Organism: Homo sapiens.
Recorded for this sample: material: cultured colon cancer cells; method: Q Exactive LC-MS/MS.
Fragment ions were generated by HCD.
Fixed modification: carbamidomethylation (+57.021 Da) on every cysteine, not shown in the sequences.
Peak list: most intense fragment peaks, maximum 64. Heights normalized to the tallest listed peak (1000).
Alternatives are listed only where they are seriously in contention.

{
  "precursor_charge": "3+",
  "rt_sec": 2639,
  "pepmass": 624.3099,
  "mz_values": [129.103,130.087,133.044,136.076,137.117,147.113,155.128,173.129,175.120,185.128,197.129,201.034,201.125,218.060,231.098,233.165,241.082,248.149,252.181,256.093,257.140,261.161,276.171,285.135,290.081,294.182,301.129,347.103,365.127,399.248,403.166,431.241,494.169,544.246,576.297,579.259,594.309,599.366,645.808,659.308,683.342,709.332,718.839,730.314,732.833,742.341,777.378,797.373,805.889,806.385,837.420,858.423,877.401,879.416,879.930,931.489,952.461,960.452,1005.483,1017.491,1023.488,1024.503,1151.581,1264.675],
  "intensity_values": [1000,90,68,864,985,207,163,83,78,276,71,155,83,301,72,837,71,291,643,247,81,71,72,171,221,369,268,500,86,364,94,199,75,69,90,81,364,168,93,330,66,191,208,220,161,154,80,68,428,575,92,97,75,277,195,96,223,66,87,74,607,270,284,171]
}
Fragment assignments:
129.10 → y1-H2O
130.09 → y1-NH3
133.04 → Imm-C(cam)
136.08 → Imm-Y
147.11 → y1
233.17 → a2
261.16 → b2
276.17 → y2-H2O
294.18 → y2
347.10 → GCE internal
365.13 → FGC internal
403.17 → CEL internal
431.24 → y3
494.17 → FGCE internal
576.30 → y9^2+
594.31 → y4
709.33 → y5
777.38 → y12^2+
797.37 → y13-NH3^2+
805.89 → y13^2+
806.39 → y13^2+ 13C
837.42 → y6
879.42 → y14^2+
952.46 → y7
1005.48 → y8-H2O
1023.49 → y8
1151.58 → y9
1264.68 → y10
Suggested sequence: LFGCELKADKDYHFK (0.99)
Mods: only the fixed ones; Intensity explained: 53%; Protein match: Nucleophosmin (NPM1, P06748); Protein positions: 18-32; Species: Homo sapiens; Measured neutral mass: 1869.908 Da; Order taken from the database: C4-E5